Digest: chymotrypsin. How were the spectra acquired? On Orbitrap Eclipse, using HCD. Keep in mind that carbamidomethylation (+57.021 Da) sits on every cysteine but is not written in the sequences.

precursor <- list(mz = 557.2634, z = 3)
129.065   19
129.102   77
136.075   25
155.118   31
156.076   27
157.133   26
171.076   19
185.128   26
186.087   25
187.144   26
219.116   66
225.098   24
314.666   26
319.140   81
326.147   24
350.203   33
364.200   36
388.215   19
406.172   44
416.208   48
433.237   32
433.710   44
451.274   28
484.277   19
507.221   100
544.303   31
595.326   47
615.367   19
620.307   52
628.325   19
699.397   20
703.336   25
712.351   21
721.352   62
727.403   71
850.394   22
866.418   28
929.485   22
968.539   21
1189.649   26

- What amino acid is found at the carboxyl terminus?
  The residue is tyrosine (Y).

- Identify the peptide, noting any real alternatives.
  {"M[+15.9949]VSKTGEAETITSHY": 0.99}

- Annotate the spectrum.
  imm Y: 136.075
a2: 219.116
y2: 319.140
internal TSH: 326.147
y3: 406.172
y4: 507.221
b6: 620.307
y6-H2O: 703.336
y6: 721.352
y7: 850.394

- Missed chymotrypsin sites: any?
  Zero.

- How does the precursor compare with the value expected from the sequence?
  Compared with the calculated m/z (557.2628), the error amounts to +1.1 ppm.